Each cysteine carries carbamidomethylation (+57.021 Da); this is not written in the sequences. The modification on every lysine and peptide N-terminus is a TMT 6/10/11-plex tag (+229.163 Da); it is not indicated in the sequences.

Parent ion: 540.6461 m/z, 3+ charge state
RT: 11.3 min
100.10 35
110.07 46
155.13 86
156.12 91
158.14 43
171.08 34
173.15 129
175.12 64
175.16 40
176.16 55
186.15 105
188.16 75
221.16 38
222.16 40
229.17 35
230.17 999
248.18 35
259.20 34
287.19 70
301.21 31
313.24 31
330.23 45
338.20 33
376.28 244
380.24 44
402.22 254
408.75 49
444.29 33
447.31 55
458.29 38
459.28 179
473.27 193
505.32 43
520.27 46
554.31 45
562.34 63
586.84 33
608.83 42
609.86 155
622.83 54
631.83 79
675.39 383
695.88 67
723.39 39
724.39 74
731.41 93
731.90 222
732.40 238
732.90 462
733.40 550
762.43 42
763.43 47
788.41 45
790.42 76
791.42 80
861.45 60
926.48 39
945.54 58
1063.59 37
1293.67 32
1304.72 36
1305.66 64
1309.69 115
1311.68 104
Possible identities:
  GDKGNQGEK [good]
Monoisotopic mass: 1618.9247 Da | Precursor error: -5.1 ppm | Share of listed intensity explained: 29% | Backbone bonds with an ion: 7 of 8 | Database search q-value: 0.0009 | Protein's organism: Homo sapiens
Labelled peaks:
mz,ion
376.28,y1
505.32,y2
562.34,y3
609.86,y7++
287.19,b1
402.22,b2
380.24,b3++
408.75,b4++
259.20,a1
230.17,whole tag

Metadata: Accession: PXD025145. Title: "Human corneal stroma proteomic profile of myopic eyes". Origin (species): Homo sapiens. Cross-sectional case-control study comparing the corneal stroma proteome of eyes with low versus high myopia, using lenticules removed during small incision lenticule extraction surgery. Nine eyes per group were pooled into three mixtures per group, labelled with TMT and analysed together in one multiplex split into fractions; key proteins were validated by PRM. Lenticule stroma pooled, SDT lysis, FASP trypsin digestion, TMT labelling (6 channels), high-pH reversed-phase fractionation; nano-LC C18, Q Exactive positive mode, data-dependent top-10 HCD. Recorded for this sample: run type: fraction series; material: corneal stroma tissue (surgical lenticule); clinical group: myopia; tmt channels: low myopia (3 pools) and high myopia (3 pools); fraction: fraction 5. Proteins were cut into peptides with trypsin. Measured on Q Exactive (HCD).